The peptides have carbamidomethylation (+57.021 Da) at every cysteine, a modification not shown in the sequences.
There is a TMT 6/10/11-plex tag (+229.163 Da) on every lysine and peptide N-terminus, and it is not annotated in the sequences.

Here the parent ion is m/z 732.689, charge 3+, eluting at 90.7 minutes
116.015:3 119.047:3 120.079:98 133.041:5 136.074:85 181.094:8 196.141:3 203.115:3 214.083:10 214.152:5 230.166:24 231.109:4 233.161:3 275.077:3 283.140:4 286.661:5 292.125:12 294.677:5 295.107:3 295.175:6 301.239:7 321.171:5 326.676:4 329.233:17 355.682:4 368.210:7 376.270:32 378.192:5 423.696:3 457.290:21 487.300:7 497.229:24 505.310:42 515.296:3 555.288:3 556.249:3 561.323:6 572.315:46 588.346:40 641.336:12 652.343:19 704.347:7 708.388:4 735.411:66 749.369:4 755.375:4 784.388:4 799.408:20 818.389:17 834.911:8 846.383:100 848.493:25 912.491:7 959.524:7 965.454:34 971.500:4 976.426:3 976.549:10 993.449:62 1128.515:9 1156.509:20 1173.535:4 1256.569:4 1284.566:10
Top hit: VQDCNFYQIFM(ox)EK (0.99)
Monoisotopic mass: 2195.0797 Da
Matched intensity: 83%
Bond coverage: 11 of 12
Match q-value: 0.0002
Protein's organism: Mus musculus
Ions assigned: imm. F = 120.079; imm. C(cam) = 133.041; imm. Y = 136.074; cleaved tag = 230.166; internal-CN = 275.077; internal-YQ = 292.125; y(3)-CH4SO++ = 294.677; internal-FM(ox) = 295.107; a(1) = 301.239; y(3)++ = 326.676; b(1) = 329.233; y(1) = 376.270; b(2) = 457.290; y(2)-H2O = 487.300; y(2) = 505.310; b(3)-NH3 = 555.288; b(3) = 572.315; y(3)-CH4SO = 588.346; y(3) = 652.343; y(4)-CH4SO = 735.411; y(4) = 799.408; a(5) = 818.389; b(5) = 846.383; y(5)-CH4SO = 848.493; y(5) = 912.491; a(6) = 965.454; b(6)-NH3 = 976.426; y(6)-CH4SO = 976.549; b(6) = 993.449; a(7) = 1128.515; b(7) = 1156.509; a(8) = 1256.569; b(8) = 1284.566

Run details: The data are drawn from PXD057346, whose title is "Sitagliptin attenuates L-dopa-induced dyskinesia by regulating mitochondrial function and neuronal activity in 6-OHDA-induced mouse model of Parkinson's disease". The biological source of the sample is Mus musculus. Recorded for this sample: run type: fraction series; material: striatum; mixed conditions: vehicle + L-dopa and sitagliptin + L-dopa; fraction: fraction 07. Digestion of the proteins employed trypsin. Fragmentation: HCD; instrument: Orbitrap Exploris 240.